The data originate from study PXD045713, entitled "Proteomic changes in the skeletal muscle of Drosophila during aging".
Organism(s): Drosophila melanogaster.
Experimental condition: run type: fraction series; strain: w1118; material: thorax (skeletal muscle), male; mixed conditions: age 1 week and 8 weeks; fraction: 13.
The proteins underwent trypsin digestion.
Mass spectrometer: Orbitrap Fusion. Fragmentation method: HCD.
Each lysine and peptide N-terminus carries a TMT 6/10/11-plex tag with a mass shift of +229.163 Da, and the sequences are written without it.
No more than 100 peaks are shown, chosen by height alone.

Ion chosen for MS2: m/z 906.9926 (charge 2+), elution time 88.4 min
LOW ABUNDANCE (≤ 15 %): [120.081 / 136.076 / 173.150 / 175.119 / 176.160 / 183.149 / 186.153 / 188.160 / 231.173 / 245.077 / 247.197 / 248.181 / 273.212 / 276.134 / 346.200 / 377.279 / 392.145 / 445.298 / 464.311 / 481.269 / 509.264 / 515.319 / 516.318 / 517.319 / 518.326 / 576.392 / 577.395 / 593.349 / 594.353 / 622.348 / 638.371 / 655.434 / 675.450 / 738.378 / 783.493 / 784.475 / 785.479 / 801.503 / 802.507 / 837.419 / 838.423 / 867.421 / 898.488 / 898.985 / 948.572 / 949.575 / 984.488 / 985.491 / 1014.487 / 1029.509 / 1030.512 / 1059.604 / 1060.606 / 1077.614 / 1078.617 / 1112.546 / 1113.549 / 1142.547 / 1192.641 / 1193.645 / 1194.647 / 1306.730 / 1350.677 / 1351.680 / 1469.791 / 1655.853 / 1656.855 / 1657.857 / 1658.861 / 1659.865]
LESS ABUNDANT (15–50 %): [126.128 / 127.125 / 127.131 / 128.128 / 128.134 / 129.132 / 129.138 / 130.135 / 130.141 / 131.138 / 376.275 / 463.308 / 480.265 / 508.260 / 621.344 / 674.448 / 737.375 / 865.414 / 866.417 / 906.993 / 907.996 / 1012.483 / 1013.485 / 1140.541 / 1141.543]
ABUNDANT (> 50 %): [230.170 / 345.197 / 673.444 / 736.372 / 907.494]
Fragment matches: y1 +K at 376.275 | y2 +S at 463.308 | y3 +L at 576.392 | y4 +P at 673.444 | y5 +Q at 801.503 | y6 +F at 948.572 | y7 +E at 1077.614 | y8 +D at 1192.641 | b1 +D at 345.197 | b2 +Y at 508.260 | b3 +I at 621.344 | b4 +D at 736.372 | b5 +E at 865.414 | b6 +F at 1012.483 | b7 +Q at 1140.541 | b9 +PL at 1350.677 | y2-H2O at 445.298 | y4-H2O at 655.434 | y5-H2O at 783.493 | y5-NH3 at 784.475 | y7-H2O at 1059.604 | a2 at 480.265 | a3 at 593.349 | a5 at 837.419 | a6 at 984.488 | a7 at 1112.546 | p(2+) at 906.993 | DE internal at 245.077 | FQ internal at 276.134 | DEF internal at 392.145 | imm(F) at 120.081 | imm(Y) at 136.076 | tag ion at 230.170 | tag reporter at 126.128 | tag reporter at 127.125 | tag reporter at 127.131 | tag reporter at 128.128 | tag reporter at 128.134 | tag reporter at 129.132 | tag reporter at 129.138 | tag reporter at 130.135 | tag reporter at 130.141 | tag reporter at 131.138 | tag ion 13C at 231.173 | b1 13C at 346.200 | y1 13C at 377.279 | y2 13C at 464.311 | a2 13C at 481.269 | b2 13C at 509.264 | y3 13C at 577.395 | a3 13C at 594.353 | b3 13C at 622.348 | y4 13C at 674.448 | y4 13C2 at 675.450 | b4 13C at 737.375 | b4 13C2 at 738.378 | y5-NH3 13C at 785.479 | y5 13C at 802.507 | a5 13C at 838.423 | b5 13C at 866.417 | b5 13C2 at 867.421 | y6 13C at 949.575 | a6 13C at 985.491 | b6 13C at 1013.485 | b6 13C2 at 1014.487 | y7-H2O 13C at 1060.606 | y7 13C at 1078.617 | a7 13C at 1113.549 | b7 13C at 1141.543 | b7 13C2 at 1142.547 | y8 13C at 1193.645 | y8 13C2 at 1194.647 | b9 13C at 1351.680
Best hit: DYIDEFQPLSK (0.99)
Modifications: only the fixed ones
Chemical formula: C78[13C]8H131N15[15N]2O25
Calculated mass: 1811.9711 Da
Mass error: -0.3 ppm
Share of listed intensity explained: 87%
Bond coverage: 10 of 10
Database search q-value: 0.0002
Protein match: mannose-6-phosphate isomerase (Mpi, Q9VH77)
Protein positions: 135-145
Organism: Drosophila melanogaster
Measured neutral mass: 1811.971 Da